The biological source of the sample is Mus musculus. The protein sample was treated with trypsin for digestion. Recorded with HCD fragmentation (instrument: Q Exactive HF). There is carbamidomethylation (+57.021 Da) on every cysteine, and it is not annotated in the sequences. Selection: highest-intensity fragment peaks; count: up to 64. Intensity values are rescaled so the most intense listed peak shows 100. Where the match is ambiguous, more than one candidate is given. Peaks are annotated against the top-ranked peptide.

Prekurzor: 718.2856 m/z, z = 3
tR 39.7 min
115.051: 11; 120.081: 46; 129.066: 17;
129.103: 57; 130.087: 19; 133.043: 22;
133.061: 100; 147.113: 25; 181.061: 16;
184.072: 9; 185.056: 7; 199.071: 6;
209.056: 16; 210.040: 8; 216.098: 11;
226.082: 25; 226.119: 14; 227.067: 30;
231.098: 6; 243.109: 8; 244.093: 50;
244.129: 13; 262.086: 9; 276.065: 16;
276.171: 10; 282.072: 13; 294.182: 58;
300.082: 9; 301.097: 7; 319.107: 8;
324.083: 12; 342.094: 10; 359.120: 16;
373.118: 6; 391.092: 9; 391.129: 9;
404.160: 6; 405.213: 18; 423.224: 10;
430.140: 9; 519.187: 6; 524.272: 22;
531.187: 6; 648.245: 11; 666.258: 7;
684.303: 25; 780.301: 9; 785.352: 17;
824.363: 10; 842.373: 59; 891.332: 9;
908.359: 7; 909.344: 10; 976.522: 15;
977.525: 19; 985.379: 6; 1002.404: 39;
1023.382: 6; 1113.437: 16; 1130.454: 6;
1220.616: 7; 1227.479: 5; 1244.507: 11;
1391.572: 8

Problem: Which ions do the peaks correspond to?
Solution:
- 842.373: y7
- 294.182: y2
- 129.103: y1-H2O
- 244.093: b2
- 120.081: immonium F
- 1002.404: y8
- 227.067: b2-NH3
- 684.303: y5
- 147.113: y1
- 226.082: b2-H2O
- 133.043: immonium C(cam)
- 524.272: y4
- 130.087: y1-NH3
- 405.213: y3-H2O
- 785.352: y6
- 359.120: b3
- 276.065: internal DC
- 1113.437: y9-NH3
- 244.129: internal DK
- 1244.507: y10
- 216.098: a2
- 824.363: y7-H2O
- 909.344: b7
- 423.224: y3
- 342.094: b3-NH3
- 276.171: y2-H2O
- 262.086: internal TC
- 891.332: b7-H2O
- 391.129: internal CTE
- 391.092: internal DCD
- 1391.572: y11
- 319.107: internal CGT
- 243.109: internal NQ
- 301.097: internal CGT-H2O
- 373.118: internal CTE-H2O
- 1023.382: b8
- 985.379: y8-NH3
- 519.187: internal DCDK
- 231.098: internal TE
- 1130.454: y9
- 404.160: internal CDK
- 1227.479: y10-NH3

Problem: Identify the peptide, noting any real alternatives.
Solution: DQDCDKFNQCGTCTEFK
Match probability: 0.99